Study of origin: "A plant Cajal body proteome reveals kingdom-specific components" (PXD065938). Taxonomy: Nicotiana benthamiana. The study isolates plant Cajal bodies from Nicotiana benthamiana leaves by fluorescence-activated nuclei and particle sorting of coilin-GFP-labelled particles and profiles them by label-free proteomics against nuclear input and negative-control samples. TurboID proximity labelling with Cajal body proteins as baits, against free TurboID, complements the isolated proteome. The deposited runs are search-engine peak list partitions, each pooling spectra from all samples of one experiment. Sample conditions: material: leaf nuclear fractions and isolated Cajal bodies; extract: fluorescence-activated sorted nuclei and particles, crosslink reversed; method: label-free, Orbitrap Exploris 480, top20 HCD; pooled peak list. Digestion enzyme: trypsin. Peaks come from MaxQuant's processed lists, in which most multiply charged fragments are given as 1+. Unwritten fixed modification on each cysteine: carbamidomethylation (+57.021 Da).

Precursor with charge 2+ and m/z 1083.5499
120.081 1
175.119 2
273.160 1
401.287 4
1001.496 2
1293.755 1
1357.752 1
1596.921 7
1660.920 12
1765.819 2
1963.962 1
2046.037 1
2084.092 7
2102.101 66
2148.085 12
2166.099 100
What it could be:
1) ENFDFRPGM(ox)ISINLDLLR (confidence 0.55)
2) none of these (confidence 0.45)
Observed mass: 2165.085 Da
Annotated peaks: y1 175.119 | y3 401.287 | y12 1357.752 | y14 1660.920 | b15 1765.819 | y12-CH4SO 1293.755 | y14-CH4SO 1596.921 | p 2166.099 | imm(F) 120.081